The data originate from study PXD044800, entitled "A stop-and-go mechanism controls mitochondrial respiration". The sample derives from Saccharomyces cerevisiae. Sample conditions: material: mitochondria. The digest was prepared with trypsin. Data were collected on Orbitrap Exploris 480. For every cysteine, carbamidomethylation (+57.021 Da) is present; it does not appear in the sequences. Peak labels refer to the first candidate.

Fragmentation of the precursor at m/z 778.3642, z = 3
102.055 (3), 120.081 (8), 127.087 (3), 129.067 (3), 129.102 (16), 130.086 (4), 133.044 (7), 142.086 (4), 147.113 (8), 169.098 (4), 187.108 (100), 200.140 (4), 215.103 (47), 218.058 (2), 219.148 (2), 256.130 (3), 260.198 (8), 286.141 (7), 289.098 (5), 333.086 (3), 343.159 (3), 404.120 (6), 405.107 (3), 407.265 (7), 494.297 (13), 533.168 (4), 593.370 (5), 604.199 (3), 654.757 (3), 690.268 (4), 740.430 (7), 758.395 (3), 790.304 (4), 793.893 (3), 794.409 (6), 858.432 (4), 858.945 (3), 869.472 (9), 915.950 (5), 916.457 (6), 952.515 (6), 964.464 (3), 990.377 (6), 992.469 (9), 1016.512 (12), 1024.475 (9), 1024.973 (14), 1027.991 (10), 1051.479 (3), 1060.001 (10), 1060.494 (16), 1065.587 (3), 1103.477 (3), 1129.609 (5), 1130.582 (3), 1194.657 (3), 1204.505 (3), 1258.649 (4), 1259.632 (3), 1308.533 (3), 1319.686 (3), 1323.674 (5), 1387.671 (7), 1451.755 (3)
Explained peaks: 102.055 [E immonium]; 120.081 [F immonium]; 129.067 [internal-AG]; 129.102 [y1-18]; 130.086 [y1-17]; 133.044 [C(cam) immonium]; 147.113 [y1]; 187.108 [a2]; 200.140 [internal-AK]; 215.103 [b2]; 218.058 [internal-GC]; 260.198 [y2]; 286.141 [b3]; 289.098 [internal-AGC]; 333.086 [internal-GCD]; 343.159 [b4]; 405.107 [internal-CDE]; 407.265 [y3]; 494.297 [y4]; 593.370 [y5]; 740.430 [y6]; 758.395 [y12^2+]; 858.432 [y14^2+]; 869.472 [y7]; 915.950 [y15^2+]; 916.457 [y15^2+ 13C]; 952.515 [y8-64]; 992.469 [y17-64^2+]; 1016.512 [y8]; 1024.475 [y17^2+]; 1024.973 [y17^2+ 13C]; 1027.991 [y18-64^2+]; 1051.479 [y18-17^2+]; 1060.001 [y18^2+]; 1060.494 [y18^2+ 13C]; 1129.609 [y9]; 1258.649 [y10]; 1387.671 [y11]
Proposed sequence: DVAGCDEAKEEIM(+15.99)EFVSFLK (prob. 99%)
PTMs: oxidation on M13
Chemical formula: C101H157N23O36S2
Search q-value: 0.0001
Source protein: Mitochondrial inner membrane m-AAA protease component YTA12 (YTA12, P40341)
Order taken from the database: D1-V2, E7-A8